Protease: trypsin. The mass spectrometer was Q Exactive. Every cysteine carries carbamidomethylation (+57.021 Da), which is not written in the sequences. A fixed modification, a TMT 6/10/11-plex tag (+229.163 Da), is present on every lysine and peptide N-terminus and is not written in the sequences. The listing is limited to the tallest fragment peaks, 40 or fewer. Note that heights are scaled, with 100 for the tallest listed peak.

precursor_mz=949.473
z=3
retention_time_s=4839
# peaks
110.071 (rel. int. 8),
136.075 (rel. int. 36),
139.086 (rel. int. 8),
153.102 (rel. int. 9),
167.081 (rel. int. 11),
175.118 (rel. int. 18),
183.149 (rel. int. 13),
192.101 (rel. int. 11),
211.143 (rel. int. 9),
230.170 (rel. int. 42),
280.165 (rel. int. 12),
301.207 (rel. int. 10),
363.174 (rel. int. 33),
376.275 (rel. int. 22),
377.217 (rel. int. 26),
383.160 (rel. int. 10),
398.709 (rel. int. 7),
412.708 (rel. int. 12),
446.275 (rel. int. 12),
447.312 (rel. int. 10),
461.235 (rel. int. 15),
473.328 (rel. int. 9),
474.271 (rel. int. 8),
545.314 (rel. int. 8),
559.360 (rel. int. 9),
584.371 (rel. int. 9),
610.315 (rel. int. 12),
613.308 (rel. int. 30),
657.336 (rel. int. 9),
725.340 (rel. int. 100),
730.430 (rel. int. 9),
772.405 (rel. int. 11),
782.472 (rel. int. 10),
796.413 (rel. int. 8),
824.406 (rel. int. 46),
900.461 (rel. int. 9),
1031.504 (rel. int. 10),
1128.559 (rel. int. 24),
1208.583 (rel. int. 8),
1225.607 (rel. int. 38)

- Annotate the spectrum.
  H immonium	110.071
y1	175.118
int(PL-CO)	183.149
int(PL)	211.143
intact tag	230.170
b1	301.207
b5^2+	363.174
b6^2+	412.708
b7^2+	461.235
b4	610.315
y10^2+	613.308
b5	725.340
y6	772.405
a6	796.413
b6	824.406
y7	900.461
y8	1031.504
y9	1128.559
y10-NH3	1208.583
y10	1225.607

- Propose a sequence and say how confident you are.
  1. AGHDDVPPLS(+79.97)PLLPPMQNNQIQR (confidence 0.90)